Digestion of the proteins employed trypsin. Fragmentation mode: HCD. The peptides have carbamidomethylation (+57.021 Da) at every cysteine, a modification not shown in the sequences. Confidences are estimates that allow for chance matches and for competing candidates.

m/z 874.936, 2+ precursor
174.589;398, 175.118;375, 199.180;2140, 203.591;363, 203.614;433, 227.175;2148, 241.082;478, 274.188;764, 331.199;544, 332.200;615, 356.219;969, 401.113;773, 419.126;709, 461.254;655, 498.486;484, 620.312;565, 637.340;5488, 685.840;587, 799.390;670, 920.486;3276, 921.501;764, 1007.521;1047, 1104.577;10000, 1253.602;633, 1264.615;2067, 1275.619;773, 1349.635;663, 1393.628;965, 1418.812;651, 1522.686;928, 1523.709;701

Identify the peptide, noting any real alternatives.
1. IIEECPSPSVPHEVR 99%

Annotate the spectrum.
{"y_1": 175.118, "a_2": 199.180, "b_2": 227.175, "y_2": 274.188, "b_3": 356.219, "y_5-NH3": 620.312, "y_5": 637.340, "y_8": 920.486, "y_9": 1007.521, "y_10": 1104.577, "y_11": 1264.615, "y_12": 1393.628, "y_13": 1522.686}

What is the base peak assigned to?
The ion y_10 gives the peak at m/z 1104.577; it corresponds to the last 10 residues (PSPSVPHEVR), charge 1+.

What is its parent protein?
Acetyl-CoA carboxylase biotin carboxylase subunit (B9G79_00425, A0A1Z3N3U8, Bdellovibrio bacteriovorus), residues 240 to 254.

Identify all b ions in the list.
b2 and b3.